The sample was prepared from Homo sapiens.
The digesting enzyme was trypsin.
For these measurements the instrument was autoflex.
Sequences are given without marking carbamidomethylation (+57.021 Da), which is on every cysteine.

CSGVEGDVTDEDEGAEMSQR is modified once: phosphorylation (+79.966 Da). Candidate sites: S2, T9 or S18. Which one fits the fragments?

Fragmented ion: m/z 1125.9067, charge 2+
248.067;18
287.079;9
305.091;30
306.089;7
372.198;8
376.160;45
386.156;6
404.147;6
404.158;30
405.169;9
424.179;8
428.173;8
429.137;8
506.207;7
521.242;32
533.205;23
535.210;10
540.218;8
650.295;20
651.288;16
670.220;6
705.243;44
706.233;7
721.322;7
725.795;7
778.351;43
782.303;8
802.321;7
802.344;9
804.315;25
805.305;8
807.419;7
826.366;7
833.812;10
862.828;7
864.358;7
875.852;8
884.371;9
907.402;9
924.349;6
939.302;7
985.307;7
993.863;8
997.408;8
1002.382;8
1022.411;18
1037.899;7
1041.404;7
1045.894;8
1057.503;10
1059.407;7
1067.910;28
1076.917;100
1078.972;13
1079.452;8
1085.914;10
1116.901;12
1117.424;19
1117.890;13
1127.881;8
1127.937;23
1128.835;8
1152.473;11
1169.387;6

The evidence from b3 at 305.091, b4 at 404.158 and b7 at 705.243 fits T9 and not S2. The ions y4 at 521.242, y5 at 650.295 and y7 at 778.351 fit T9 and not S18. The answer is T9, corresponding to CSGVEGDVT[Phospho]DEDEGAEMSQR.

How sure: very high, 99%
Marked peaks:
248.067,b2
287.079,b3-H2O
305.091,b3
372.198,y3-H2O
386.156,b4-H2O
404.158,b4
521.242,y4
533.205,b5
650.295,y5
705.243,b7
721.322,y6
778.351,y7
782.303,y14-H3PO4(2+)
804.315,b8
907.402,y8
924.349,y16(2+)
993.863,y18-NH3(2+)
1002.382,y18(2+)
1022.411,y9
1045.894,y19(2+)
1076.917,precursor-H3PO4(2+)
1116.901,precursor-H2O(2+)